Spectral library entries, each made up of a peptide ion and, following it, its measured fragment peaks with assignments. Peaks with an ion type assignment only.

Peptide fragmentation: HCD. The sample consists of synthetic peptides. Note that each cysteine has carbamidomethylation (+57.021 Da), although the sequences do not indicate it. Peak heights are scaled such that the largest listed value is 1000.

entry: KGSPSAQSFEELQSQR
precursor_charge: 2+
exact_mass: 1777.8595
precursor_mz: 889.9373
1650.771; 232 [y15]
1593.748; 56 [y14]
1506.720; 463 [y13]
1489.696; 55 [y13-NH3]
1488.708; 52 [y13-H2O]
1409.665; 353 [y12]
1392.644; 65 [y12-NH3]
1322.636; 385 [y11]
1251.595; 450 [y10]
1234.574; 241 [y10-NH3]
1233.584; 141 [y10-H2O]
1148.527; 77 [b11]
1123.536; 1000 [y9]
1106.513; 61 [y9-NH3]
1105.524; 84 [y9-H2O]
1036.506; 448 [y8]
1019.476; 89 [b10]
881.432; 114 [parent-NH3^2]
880.928; 73 [parent-H2O^2]
872.423; 84 [b9-H2O]
871.427; 64 [y7-H2O]
760.395; 384 [y6]
753.860; 104 [y13^2]
743.371; 72 [b8]
656.337; 90 [b7]
631.352; 391 [y5]
528.280; 94 [b6]
518.269; 226 [y4]
501.237; 85 [y4-NH3]
471.220; 78 [int PSAQS]
457.239; 53 [b5]
390.209; 263 [y3]
384.189; 201 [int PSAQ]
373.182; 88 [y3-NH3]
364.150; 52 [int SFE]
343.162; 61 [int SPSA]
303.178; 111 [y2]
287.135; 60 [int SAQ]
286.151; 76 [y2-NH3]
273.155; 388 [b3]
269.124; 66 [int SAQ-H2O]
259.091; 53 [int EE]
256.128; 202 [b3-NH3]
255.145; 84 [b3-H2O]
216.098; 85 [int QS]
186.124; 171 [b2]
185.092; 254 [int SP]
175.119; 294 [y1]
169.097; 66 [b2-NH3]
168.113; 82 [b2-H2O]
167.081; 101 [int SP-H2O]
157.097; 147 [int SP-CO]
$$$$
Confidence: 99%

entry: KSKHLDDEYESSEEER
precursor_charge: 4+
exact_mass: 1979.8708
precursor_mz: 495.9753
736.315; 448 [y6]
657.801; 173 [b11-H2O^2]
649.289; 401 [y5]
562.247; 526 [y4]
558.768; 340 [b9^2]
544.245; 200 [y4-H2O]
477.241; 404 [b8^2]
468.734; 160 [b8-NH3^2]
433.205; 559 [y3]
404.200; 226 [b7-NH3^2]
304.162; 385 [y2]
216.136; 149 [b2]
175.119; 813 [y1]
158.092; 164 [y1-NH3]
136.076; 1000 [imm Y]
110.071; 447 [imm H]
102.055; 477 [imm E]
$$$$
Confidence: 99%